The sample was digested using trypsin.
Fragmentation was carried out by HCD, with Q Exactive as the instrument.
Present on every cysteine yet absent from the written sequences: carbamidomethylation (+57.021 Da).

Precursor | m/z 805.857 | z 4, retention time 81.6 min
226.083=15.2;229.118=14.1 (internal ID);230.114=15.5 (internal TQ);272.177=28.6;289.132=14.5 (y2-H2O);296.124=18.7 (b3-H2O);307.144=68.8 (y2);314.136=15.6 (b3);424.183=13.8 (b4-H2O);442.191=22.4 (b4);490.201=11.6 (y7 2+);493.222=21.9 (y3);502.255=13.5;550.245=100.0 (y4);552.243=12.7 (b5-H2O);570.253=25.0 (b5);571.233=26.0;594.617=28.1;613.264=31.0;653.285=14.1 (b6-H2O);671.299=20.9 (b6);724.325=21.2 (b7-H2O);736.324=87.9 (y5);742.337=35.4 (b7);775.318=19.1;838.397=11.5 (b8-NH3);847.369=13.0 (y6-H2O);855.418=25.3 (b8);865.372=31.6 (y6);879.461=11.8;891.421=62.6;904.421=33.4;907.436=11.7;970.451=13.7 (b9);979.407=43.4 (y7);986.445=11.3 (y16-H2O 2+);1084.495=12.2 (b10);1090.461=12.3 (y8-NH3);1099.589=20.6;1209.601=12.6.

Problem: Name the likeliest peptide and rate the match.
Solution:
  DPTQQTAIDNFMVHELDGTQNEWGWCK (prob. 0.99)

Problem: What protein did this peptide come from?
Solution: Bifunctional enolase 2/transcriptional activator (ENO2, P25696, Arabidopsis thaliana), residues 82 to 108 (other genes whose proteins hold it: 2).

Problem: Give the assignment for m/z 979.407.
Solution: The ion observed at m/z 979.407 is y7. It represents the last 7 residues (NEWGWCK), charge 1+.